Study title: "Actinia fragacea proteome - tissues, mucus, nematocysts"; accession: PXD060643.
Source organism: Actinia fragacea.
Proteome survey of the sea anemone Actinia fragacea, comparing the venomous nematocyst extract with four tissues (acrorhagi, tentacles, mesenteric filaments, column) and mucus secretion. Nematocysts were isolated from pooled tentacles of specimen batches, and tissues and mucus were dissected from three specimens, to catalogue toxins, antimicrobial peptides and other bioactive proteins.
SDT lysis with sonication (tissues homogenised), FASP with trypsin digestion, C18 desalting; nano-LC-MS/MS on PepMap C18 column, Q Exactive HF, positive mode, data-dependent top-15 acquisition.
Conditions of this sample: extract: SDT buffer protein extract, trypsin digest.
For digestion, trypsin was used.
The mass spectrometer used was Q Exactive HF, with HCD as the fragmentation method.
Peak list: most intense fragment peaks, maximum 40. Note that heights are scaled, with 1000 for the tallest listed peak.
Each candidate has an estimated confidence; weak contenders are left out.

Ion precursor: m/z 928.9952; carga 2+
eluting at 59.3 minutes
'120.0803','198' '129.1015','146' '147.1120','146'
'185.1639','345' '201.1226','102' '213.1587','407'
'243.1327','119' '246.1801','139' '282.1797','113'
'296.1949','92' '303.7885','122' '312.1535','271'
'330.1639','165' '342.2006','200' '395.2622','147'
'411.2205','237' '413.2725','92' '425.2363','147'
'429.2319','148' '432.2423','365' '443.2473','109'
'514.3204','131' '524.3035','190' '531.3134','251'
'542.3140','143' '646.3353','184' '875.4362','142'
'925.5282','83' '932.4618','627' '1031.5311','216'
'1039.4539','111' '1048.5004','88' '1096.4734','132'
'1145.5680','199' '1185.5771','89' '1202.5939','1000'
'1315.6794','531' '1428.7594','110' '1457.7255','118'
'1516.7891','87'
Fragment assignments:
147.1120 → y1
246.1801 → y2
432.2423 → y4
531.3134 → y5
646.3353 → y6
875.4362 → y8
932.4618 → y9
1031.5311 → y10
1145.5680 → y11
1202.5939 → y12
1315.6794 → y13
1428.7594 → y14
213.1587 → b2
342.2006 → b3
429.2319 → b4
542.3140 → b5
925.5282 → b9
129.1015 → y1-H2O
1185.5771 → y12-NH3
411.2205 → b4-H2O
524.3035 → b5-H2O
185.1639 → a2
514.3204 → a5
201.1226 → internal-SL
243.1327 → internal-LE
312.1535 → internal-LES-H2O
330.1639 → internal-LES
443.2473 → internal-LESL
Ranked matches:
- VLESLLGNVGTQDVGEVK, 99%
Formula: C80H137N21O29; Theoretical neutral mass: 1855.9891 Da; Intensity explained: 82%; Order not shown by the fragments: V1-L2, T11-Q12, G15-E16